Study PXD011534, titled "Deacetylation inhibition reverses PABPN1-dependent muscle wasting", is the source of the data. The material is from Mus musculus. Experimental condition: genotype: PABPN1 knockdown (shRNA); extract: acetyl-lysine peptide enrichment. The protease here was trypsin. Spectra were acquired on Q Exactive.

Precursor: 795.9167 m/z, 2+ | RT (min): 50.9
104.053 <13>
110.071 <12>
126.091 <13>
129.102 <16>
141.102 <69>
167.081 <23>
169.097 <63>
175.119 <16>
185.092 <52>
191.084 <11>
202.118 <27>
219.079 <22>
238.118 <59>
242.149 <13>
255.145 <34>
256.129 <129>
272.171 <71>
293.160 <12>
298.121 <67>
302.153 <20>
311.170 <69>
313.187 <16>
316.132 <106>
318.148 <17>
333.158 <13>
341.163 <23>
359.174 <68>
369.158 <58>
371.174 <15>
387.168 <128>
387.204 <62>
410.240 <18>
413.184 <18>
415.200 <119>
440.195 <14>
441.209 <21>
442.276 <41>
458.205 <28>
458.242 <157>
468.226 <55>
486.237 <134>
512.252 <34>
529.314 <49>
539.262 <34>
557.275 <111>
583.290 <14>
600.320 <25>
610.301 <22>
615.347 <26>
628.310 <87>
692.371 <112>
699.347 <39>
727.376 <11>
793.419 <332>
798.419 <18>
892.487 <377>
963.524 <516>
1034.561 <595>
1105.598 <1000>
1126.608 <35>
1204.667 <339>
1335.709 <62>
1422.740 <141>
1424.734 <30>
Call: APSMVAAAVTYSK(+42.01)PR
Assignment confidence: 99%
Modifications: acetylation on K13
Formula: C70H115N19O21S
Precursor mass error: -3.0 ppm
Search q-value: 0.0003
Order taken from the database: A1-P2, Y11-S12
Explained peaks:
104.053  imm(M)
126.091  imm(K(ac)-NH3)
141.102  a2
167.081  int(PS-H2O)
169.097  b2
175.119  y1
185.092  int(PS)
191.084  int(SM-CO)
219.079  int(SM)
238.118  b3-H2O
242.149  int(VAA)
255.145  y2-NH3
256.129  b3
272.171  y2
298.121  int(PSM-H2O)
302.153  int(MVA)
313.187  int(VAAA)
316.132  int(PSM)
318.148  int(SMV)
359.174  a4
369.158  b4-H2O
387.168  b4
415.200  int(PSMV)
442.276  y3
458.242  a5
468.226  b5-H2O
486.237  b5
539.262  b6-H2O
557.275  b6
600.320  a7
610.301  b7-H2O
628.310  b7
692.371  y5
699.347  b8
793.419  y6
798.419  b9
892.487  y7
963.524  y8
1034.561  y9
1105.598  y10
1204.667  y11
1335.709  y12
1422.740  y13